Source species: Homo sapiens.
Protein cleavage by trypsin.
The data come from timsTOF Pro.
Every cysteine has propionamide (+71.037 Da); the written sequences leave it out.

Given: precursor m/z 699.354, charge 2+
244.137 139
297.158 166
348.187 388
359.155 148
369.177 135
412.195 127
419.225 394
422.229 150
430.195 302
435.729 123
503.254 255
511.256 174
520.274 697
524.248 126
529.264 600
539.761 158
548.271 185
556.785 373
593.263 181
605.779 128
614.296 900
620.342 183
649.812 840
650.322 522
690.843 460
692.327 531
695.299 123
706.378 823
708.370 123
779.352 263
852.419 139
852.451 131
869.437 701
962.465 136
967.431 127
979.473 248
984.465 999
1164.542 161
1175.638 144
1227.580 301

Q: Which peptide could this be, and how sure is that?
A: VADKDYSVTANSK
Estimated confidence: confident

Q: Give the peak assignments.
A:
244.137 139 none
297.158 166 none
348.187 388 y3
359.155 148 int. DKD
369.177 135 none
412.195 127 none
419.225 394 y4
422.229 150 none
430.195 302 int. ADKD
435.729 123 none
503.254 255 y5-NH3
511.256 174 b5-H2O
520.274 697 y5
524.248 126 none
529.264 600 b5
539.761 158 none
548.271 185 y10-NH3^2
556.785 373 y10^2
593.263 181 none
605.779 128 y11-NH3^2
614.296 900 y11^2
620.342 183 none
649.812 840 y12^2
650.322 522 none
690.843 460 precursor-NH3^2
692.327 531 b6
695.299 123 none
706.378 823 y7
708.370 123 none
779.352 263 b7
852.419 139 y8-NH3
852.451 131 none
869.437 701 y8
962.465 136 b9-NH3
967.431 127 y9-NH3
979.473 248 b9
984.465 999 y9
1164.542 161 b11
1175.638 144 none
1227.580 301 y11

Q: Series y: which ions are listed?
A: y3, y4, y5, y7, y8, y9, y10, y11 and y12.

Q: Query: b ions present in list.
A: b5, b6, b7, b9 and b11.

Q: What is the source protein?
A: L-lactate dehydrogenase B chain (LDHB, P07195), residues 79 to 91.

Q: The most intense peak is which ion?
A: At m/z 984.465: y9, corresponding to the last 9 residues (DYSVTANSK), charge 1+.